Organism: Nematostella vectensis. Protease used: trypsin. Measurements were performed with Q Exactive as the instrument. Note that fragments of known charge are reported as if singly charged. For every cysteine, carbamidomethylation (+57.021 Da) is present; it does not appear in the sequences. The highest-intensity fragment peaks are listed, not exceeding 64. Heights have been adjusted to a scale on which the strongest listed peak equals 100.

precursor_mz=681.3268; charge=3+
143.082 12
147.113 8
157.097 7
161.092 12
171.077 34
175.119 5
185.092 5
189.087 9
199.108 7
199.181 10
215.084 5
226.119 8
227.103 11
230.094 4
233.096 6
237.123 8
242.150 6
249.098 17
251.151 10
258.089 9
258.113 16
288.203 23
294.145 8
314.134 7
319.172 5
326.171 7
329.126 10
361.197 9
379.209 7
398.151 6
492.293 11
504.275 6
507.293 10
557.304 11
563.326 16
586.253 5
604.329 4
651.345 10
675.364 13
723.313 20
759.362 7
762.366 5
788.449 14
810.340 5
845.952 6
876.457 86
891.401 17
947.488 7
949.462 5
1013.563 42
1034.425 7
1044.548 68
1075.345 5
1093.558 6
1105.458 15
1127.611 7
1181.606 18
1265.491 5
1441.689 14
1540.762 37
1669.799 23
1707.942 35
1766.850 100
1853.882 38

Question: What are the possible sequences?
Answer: STSPEVMEHPAPQFSGNVK - 99%

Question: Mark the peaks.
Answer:
| m/z | ion |
|---|---|
| 1766.850 | y16 |
| 876.457 | y8 |
| 1044.548 | y10 |
| 1853.882 | y17 |
| 1540.762 | y14 |
| 171.077 | b2-H2O |
| 1669.799 | y15 |
| 723.313 | internal-PEVMEH |
| 1181.606 | y11 |
| 1441.689 | y13 |
| 161.092 | a2 |
| 227.103 | internal-PE |
| 651.345 | y6 |
| 189.087 | b2 |
| 226.119 | internal-PQ |
| 147.113 | y1 |
| 314.134 | internal-SPE |
| 947.488 | y9 |
| 326.171 | internal-PEV |
| 157.097 | internal-SP-CO |
| 199.108 | internal-PE-CO |
| 398.151 | internal-MEH |
| 504.275 | y5 |
| 185.092 | internal-SP |
| 586.253 | internal-PEVME |

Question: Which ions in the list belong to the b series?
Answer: b2.

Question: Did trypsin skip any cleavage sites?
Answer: No.

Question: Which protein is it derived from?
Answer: CHAT domain-containing protein (NEMVEDRAFT_v1g242448, A7S2Q6), residues 661 to 679.

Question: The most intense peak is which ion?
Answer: m/z 1766.850 = y16; the last 16 residues (PEVMEHPAPQFSGNVK), charge 1+.